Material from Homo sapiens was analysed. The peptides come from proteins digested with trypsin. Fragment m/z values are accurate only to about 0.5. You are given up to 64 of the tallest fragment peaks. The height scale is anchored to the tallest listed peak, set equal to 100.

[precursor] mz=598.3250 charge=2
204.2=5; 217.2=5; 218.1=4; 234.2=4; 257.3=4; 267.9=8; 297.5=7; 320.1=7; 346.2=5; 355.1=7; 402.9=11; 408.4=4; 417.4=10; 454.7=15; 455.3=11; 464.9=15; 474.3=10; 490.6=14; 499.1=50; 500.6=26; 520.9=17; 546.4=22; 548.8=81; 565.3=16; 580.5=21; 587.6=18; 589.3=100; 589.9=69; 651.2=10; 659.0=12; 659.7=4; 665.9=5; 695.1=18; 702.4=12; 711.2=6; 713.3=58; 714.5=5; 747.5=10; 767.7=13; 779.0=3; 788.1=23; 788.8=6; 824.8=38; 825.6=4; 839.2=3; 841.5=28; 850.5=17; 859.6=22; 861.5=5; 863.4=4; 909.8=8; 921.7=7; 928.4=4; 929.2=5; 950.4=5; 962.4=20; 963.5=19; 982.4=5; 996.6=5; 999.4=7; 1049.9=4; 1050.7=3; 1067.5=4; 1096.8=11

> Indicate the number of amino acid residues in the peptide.
Its length is 11 residues.

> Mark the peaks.
| m/z | ion |
|---|---|
| 320.1 | b3-NH3 |
| 346.2 | y3 |
| 417.4 | y4 |
| 499.1 | y9²⁺ |
| 589.3 | parent-H2O²⁺ |
| 788.1 | y7 |
| 850.5 | b8 |

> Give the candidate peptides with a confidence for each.
AKHAEELAAQK (0.95)

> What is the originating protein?
Cyclin-T1 (CCNT1, O60563), residues 394 to 404.